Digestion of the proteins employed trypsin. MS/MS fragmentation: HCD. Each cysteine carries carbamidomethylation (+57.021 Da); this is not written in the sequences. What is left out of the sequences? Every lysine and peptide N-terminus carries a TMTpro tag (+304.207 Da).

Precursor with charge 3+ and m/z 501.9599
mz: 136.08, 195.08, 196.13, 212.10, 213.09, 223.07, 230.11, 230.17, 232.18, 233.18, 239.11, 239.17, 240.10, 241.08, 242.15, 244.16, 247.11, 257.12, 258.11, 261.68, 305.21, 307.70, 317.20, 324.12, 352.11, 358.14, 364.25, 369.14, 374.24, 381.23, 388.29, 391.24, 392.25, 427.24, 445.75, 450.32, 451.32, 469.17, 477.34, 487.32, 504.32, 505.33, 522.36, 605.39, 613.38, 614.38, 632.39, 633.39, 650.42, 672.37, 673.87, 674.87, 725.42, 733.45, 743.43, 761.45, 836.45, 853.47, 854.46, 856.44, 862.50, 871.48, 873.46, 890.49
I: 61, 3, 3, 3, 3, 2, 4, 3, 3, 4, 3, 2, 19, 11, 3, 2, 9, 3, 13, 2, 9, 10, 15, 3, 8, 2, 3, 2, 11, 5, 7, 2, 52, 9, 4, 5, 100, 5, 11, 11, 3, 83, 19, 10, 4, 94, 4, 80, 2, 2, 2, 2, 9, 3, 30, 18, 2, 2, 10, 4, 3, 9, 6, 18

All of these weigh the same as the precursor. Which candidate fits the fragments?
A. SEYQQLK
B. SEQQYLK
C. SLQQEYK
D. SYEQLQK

Answer: C, SLQQEYK. The matched b and y ions number 2 for A, 2 for B, 10 for C and 2 for D.

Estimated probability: 99%
Identified fragments: y1 451.32; y2 614.38; b2 505.33; b3 633.39; immonium Y 136.08; b1 392.25; y3 743.43; int(QE-H2O) 240.10; b5 890.49; b4 761.45; int(QE) 258.11; b2-H2O 487.32; a2 477.34; y4-NH3 854.46; y2^2 307.70; a3 605.39; y4 871.48; y4-H2O^2 427.24; y3-H2O 725.42; cleaved tag 305.21; b5-NH3 873.46; int(QE-CO) 230.11; a4 733.45; int(QQ) 257.12; int(LQ) 242.15; a5 862.50; a1 364.25; y4-H2O 853.47